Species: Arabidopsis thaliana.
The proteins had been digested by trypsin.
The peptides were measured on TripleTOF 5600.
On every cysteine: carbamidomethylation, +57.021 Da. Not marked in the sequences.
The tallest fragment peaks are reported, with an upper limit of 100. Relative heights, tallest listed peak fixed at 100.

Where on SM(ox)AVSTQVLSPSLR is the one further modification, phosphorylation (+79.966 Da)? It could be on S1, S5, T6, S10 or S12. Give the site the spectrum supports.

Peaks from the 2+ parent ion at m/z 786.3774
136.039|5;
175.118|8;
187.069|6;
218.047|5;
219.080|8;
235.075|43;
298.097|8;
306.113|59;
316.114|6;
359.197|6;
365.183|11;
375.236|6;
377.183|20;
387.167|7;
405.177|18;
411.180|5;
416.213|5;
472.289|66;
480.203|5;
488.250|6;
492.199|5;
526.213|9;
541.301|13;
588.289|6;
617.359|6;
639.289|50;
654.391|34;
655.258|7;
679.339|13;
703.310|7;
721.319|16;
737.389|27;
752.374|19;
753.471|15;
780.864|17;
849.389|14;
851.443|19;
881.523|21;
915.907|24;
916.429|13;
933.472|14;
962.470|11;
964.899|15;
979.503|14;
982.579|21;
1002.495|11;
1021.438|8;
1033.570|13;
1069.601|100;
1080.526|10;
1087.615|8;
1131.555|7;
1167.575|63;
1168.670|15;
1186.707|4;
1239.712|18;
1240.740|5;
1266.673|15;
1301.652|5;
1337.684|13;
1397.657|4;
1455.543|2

It sits on S10: SM(ox)AVSTQVLS(ph)PSLR. When tested against y3 at 375.236 and y4 at 472.289, the placement at S10 holds and the placement at S12 does not. The signal assigned to y5 at 639.289, y6 at 752.374 and y7 at 851.443 is compatible with S10 and not with T6. Ion evidence (y5 at 639.289, y6 at 752.374 and y7 at 851.443) fits S10, not S5.

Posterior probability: 99%
Fragment assignments:
- y1, 175.118
- internal M(ox)A, 219.080
- b2, 235.075
- b3, 306.113
- y3, 375.236
- a4, 377.183
- b4-H2O, 387.167
- b4, 405.177
- internal VSTQ, 416.213
- y4, 472.289
- y5-H3PO4, 541.301
- y5, 639.289
- y6-H3PO4, 654.391
- b7-H2O, 703.310
- b7, 721.319
- prec-H3PO4(2+), 737.389
- y6, 752.374
- y7-H3PO4, 753.471
- y7, 851.443
- y8-H3PO4, 881.523
- b9-NH3, 916.429
- b9, 933.472
- y8-NH3, 962.470
- y8, 979.503
- y9-H3PO4, 982.579
- b10-H3PO4, 1002.495
- y10-H3PO4, 1069.601
- y10, 1167.575
- y11-H3PO4, 1168.670
- y12-H3PO4, 1239.712
- y12, 1337.684
- b13, 1397.657